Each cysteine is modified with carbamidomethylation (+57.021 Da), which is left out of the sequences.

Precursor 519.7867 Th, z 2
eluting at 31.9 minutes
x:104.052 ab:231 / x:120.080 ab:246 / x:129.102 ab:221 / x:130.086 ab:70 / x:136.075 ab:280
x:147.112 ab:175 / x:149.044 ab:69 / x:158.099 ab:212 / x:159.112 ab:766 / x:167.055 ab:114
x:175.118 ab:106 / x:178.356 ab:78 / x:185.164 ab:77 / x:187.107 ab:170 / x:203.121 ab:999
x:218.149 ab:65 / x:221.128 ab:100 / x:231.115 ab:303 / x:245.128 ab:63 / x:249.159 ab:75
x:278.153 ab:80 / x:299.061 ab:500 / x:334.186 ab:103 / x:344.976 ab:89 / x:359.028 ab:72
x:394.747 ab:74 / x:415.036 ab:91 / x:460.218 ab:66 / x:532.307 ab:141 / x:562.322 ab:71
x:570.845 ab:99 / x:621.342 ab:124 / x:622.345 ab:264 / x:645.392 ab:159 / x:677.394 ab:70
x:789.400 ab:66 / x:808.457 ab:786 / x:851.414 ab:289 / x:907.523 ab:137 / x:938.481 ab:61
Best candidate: MVYLNSIAK
Estimated confidence: near certain
Mods: none
Formula: C47H79N11O13S
Monoisotopic mass: 1037.5580 Da
Explained intensity: 46%
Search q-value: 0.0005
Measured neutral mass: 1037.559 Da
Peak labels:
y1+ +K 147.112
y2+ +A 218.149
y5+ +NSI 532.307
y6+ +L 645.392
y7+ +Y 808.457
y8+ +V 907.523
b2+ +MV 231.115
y1-H2O+ 129.102
y1-NH3+ 130.086
a2+ 203.121
immonium M 104.052
immonium Y 136.075

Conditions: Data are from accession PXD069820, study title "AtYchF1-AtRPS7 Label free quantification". Sample: Arabidopsis thaliana. The peptides result from digestion with trypsin. Instrument: Orbitrap Fusion Lumos, HCD.